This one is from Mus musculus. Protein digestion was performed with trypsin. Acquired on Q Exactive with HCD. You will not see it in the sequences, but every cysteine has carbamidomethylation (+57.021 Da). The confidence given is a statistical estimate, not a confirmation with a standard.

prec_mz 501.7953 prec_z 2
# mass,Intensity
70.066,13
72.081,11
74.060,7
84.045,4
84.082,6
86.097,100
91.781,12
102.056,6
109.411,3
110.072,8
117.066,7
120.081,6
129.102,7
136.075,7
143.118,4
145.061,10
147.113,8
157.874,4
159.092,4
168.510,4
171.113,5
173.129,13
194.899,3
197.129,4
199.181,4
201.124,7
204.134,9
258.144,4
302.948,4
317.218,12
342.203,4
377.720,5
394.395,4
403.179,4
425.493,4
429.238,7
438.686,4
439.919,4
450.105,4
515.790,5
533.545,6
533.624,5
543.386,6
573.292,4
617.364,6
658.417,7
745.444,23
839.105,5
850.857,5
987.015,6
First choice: SGLSDIILGK
Match probability: 99%
Alternative assignments: -
Molecular formula: C44H79N11O15; Theoretical neutral mass: 1001.5757 Da; Matched intensity: 59%; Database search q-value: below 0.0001; From protein: Epidermal growth factor receptor substrate 15-like 1 (Eps15l1, Q60902); Residues whose order the peaks leave open: S1-G2
Peak identities:
86.097 imm L/I
745.444 y7
173.129 LS-CO internal
317.218 y3
145.061 b2
204.134 y2
147.113 y1
129.102 y1-H2O
117.066 a2
201.124 LS internal
658.417 y6
429.238 LSDI internal
84.082 imm K-NH3
543.386 y5
171.113 GL internal
258.144 b3
573.292 b6
143.118 GL-CO internal
342.203 DII internal